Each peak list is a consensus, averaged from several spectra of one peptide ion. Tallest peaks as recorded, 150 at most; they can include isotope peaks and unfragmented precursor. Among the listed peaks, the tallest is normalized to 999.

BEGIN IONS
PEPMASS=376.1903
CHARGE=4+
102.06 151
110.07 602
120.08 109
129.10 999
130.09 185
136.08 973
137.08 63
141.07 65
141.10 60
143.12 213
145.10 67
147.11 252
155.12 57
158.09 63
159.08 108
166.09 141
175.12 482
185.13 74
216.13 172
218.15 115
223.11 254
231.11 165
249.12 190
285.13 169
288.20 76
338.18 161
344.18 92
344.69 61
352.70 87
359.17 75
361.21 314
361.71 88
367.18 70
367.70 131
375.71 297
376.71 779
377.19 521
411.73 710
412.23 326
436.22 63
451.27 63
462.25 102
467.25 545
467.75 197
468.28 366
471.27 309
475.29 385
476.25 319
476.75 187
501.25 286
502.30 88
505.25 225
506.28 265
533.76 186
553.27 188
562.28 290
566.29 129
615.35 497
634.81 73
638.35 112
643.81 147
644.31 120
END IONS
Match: SKYGDETNRLYR
Reliability: almost certain
Not ruled out: -
Modifications: none; Chemical formula: C64H100N20O22; Calculated monoisotopic mass: 1500.7321 Da; Share of listed intensity explained: 43%; Protein: Ferrienterobactin receptor (fepA, P05825); Protein positions: 297-308
Matched peaks: 136.08 is immonium Y; 411.73 is y6^2+; 467.25 is y7-H2O^2+; 175.12 is y1; 412.23 is y6^2+ iso1; 476.25 is y7^2+; 361.21 is y5^2+; 562.28 is y9^2+; 501.25 is p^3+; 467.75 is y7-H2O^2+ iso1; 553.27 is y9-H2O^2+; 476.75 is y7^2+ iso1; 533.76 is y8^2+; 216.13 is b2; 338.18 is y2; 102.06 is immonium E; 643.81 is y10^2+; 644.31 is y10^2+ iso1; 361.71 is y5^2+ iso1; 352.70 is y5-NH3^2+; 634.81 is y10-H2O^2+; 451.27 is y3; 158.09 is y1-NH3; 436.22 is b4; 137.08 is immonium Y iso1

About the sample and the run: Organism(s): Escherichia coli. Method used for fragmentation: HCD.